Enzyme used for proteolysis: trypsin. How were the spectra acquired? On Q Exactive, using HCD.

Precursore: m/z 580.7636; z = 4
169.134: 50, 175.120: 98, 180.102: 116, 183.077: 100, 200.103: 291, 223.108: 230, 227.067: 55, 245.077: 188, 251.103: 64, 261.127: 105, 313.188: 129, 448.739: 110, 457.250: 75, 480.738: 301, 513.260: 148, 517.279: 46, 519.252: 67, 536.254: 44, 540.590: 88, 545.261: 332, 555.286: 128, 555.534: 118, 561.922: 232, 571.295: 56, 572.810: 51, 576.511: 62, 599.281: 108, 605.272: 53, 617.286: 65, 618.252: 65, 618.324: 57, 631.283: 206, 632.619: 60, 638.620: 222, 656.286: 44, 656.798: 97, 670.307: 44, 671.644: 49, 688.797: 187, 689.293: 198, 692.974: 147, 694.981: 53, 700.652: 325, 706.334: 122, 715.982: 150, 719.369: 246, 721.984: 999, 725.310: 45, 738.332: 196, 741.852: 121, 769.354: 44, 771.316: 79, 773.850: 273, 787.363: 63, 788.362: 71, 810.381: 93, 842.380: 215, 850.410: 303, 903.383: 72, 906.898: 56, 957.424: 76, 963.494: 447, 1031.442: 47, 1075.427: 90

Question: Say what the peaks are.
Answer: y20^3 721.984 | y10^2 545.261 | y9^2 480.738 | y15^2 773.850 | y16^3 561.922 | internal SY-CO 223.108 | y18^3 638.620 | y16^2 842.380 | y12^2 631.283 | y13^2+i 689.293 | y14^2 738.332 | internal DE 245.077 | y13^2 688.797 | b21^3 715.982 | y10-CH4SO^2 513.260 | y19^3 692.974 | y14-CH4SO^2 706.334 | y15-CH4SO^2 741.852 | y9-CH4SO^2 448.739 | y12-CH4SO^2 599.281 | y1 175.120 | y13-CH4SO^2 656.798 | y16-CH4SO^2 810.381 | y18^2 957.424 | internal SY 251.103 | p-NH3^4 576.511 | y17^2 906.898 | internal DE-H2O 227.067 | y10-H2O^2 536.254

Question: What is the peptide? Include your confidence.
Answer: GVSYTEHAVDGDEPGRDAM[Oxidation]AAR
Estimated confidence: 99%
Also possible: -

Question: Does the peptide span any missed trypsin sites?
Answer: 1, on the C-terminal side of R16.